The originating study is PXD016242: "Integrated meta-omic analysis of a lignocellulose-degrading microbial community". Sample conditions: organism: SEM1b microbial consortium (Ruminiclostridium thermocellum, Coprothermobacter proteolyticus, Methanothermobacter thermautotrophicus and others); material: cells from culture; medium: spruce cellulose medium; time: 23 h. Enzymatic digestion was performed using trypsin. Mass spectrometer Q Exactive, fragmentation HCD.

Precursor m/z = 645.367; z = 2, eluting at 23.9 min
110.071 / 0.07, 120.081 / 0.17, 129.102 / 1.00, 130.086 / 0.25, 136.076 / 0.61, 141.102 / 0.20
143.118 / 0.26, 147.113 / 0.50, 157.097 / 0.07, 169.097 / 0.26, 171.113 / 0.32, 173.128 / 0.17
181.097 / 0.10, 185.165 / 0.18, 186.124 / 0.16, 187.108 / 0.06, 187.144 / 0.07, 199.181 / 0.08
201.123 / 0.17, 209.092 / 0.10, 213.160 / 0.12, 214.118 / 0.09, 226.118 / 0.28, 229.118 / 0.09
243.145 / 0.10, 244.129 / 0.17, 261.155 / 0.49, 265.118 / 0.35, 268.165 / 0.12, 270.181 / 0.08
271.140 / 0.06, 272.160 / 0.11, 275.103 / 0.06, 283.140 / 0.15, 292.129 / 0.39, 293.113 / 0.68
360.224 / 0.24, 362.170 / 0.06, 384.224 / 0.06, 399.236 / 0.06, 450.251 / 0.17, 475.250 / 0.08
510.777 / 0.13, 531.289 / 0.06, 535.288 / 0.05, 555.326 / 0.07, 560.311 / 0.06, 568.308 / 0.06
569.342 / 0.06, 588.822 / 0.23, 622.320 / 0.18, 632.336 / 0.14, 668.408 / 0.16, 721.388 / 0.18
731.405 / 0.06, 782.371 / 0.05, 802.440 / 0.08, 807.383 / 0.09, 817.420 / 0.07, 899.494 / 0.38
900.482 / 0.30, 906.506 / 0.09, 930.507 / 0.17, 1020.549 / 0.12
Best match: IGVNK[Carbamidomethyl]VFDVNK - 90%
PTMs: carbamidomethylation on K5 | Formula: C58H96N16O17 | Theoretical neutral mass: 1288.7139 Da | Share of listed intensity explained: 46% | Bond coverage: 10 of 10 | From protein: 3-isopropylmalate dehydratase large subunit (leuC, A3DHI4) | Organism: Acetivibrio thermocellus | Neutral mass: 1288.719 Da | Order not fixed by the main ion series: none
Peak assignments: Imm-F at 120.081 | y1-H2O at 129.102 | y1-NH3 at 130.086 | a2 at 143.118 | y1 at 147.113 | b2 at 171.113 | y2-H2O at 243.145 | y2-NH3 at 244.129 | y2 at 261.155 | b3 at 270.181 | int. GVN at 271.140 | y3 at 360.224 | int. VFD at 362.170 | b4 at 384.224 | b7-H2O++ at 399.236 | y4 at 475.250 | y8++ at 510.777 | y9++ at 560.311 | b5 at 569.342 | y10++ at 588.822 | y5 at 622.320 | b6 at 668.408 | y6 at 721.388 | y7 at 906.506 | b8 at 930.507 | y8 at 1020.549